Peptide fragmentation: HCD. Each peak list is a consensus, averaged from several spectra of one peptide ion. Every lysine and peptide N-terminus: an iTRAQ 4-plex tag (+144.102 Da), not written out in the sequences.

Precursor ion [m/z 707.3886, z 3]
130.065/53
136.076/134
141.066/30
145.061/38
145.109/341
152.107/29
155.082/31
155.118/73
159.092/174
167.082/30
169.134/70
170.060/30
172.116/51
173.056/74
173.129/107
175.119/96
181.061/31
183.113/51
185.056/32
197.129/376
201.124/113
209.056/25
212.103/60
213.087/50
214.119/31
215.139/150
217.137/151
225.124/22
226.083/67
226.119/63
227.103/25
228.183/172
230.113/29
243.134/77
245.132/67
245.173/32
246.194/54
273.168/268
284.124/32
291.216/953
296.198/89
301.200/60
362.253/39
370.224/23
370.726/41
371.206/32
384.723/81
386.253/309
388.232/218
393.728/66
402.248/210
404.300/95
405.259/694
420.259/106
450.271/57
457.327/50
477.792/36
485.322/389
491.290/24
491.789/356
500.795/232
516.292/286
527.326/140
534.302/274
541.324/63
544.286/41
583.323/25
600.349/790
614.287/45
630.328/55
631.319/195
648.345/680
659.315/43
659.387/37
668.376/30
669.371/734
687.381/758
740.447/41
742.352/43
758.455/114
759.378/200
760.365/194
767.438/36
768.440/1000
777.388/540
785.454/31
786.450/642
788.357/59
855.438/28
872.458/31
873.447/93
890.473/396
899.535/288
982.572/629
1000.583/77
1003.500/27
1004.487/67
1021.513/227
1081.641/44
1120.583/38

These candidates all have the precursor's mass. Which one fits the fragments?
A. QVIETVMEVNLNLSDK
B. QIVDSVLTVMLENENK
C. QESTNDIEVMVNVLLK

B, which is QIVDSVLTVMLENENK.

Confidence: almost certain
Labelled peaks:
y1 291.216
y2 405.259
y3 534.302
y4 648.345
y5 777.388
y6 890.473
y7 1021.513
y8 1120.583
b1 273.168
b2 386.253
b3 485.322
b4 600.349
b5 687.381
b6 786.450
b7 899.535
b8 1000.583
y2-17 388.232
y3-18 516.292
y4-18 630.328
y4-17 631.319
y5-18 759.378
y5-17 760.365
y6-18 872.458
y6-17 873.447
y7-18 1003.500
y7-17 1004.487
b4-17 583.323
b5-18 669.371
b6-18 768.440
b8-18 982.572
b9-18 1081.641
a1 245.173
a3 457.327
a5 659.387
a6 758.455
internal TV-28 173.129
internal TV-18 183.113
internal LT-18 197.129
internal TV 201.124
internal LT 215.139
internal ML-28 217.137
internal LE-18 225.124
internal LE 243.134
internal ML 245.132
cleaved tag 145.109